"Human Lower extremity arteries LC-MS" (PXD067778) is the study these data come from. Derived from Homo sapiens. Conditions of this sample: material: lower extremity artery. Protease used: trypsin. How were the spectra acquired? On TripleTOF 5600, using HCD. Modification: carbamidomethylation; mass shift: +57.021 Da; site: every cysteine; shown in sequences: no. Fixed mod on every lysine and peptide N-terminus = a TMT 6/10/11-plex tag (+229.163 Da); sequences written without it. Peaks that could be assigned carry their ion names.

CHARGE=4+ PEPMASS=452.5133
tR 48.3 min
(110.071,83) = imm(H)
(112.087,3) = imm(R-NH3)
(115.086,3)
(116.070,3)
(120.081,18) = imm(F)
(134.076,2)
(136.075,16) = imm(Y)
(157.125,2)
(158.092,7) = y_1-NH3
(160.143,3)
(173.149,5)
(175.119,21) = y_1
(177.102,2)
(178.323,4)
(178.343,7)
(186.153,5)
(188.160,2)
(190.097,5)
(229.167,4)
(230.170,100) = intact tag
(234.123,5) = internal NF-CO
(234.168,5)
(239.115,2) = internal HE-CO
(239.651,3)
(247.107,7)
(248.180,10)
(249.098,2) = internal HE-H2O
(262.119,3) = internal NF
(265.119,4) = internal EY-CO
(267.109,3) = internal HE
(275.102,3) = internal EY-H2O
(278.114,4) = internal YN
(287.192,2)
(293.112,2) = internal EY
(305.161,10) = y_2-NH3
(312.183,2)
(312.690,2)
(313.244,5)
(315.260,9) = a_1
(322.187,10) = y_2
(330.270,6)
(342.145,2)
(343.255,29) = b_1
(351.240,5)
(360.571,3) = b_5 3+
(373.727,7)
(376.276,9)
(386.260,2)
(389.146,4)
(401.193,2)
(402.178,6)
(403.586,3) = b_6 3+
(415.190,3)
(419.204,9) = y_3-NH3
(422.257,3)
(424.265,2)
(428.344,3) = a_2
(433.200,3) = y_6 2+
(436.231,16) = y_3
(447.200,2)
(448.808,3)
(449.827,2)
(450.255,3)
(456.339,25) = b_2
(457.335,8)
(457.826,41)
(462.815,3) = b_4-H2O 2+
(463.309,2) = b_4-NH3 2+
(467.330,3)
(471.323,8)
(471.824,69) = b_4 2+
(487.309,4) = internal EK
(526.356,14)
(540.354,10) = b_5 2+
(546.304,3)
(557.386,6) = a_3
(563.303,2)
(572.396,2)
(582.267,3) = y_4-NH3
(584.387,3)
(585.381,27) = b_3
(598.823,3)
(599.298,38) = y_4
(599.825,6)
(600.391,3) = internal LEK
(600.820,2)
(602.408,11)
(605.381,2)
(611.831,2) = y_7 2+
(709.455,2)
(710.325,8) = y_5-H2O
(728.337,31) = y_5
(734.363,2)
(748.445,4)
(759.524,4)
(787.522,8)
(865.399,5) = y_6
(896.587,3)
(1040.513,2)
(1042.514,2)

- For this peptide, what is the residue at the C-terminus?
  It is arginine (R).

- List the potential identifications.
  LLEKHEYNFR
Confidence: confident, 99%
Competing matches: n/a

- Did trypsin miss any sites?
  1; cleavage was missed after K4.

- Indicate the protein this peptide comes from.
  Titin (TTN, Q8WZ42), residues 23830 to 23839.

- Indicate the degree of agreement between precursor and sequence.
  Expected m/z 452.5121; deviation +2.6 ppm.

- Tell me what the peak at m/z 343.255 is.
  m/z 343.255 = b_1; the first residue (L), charge 1+.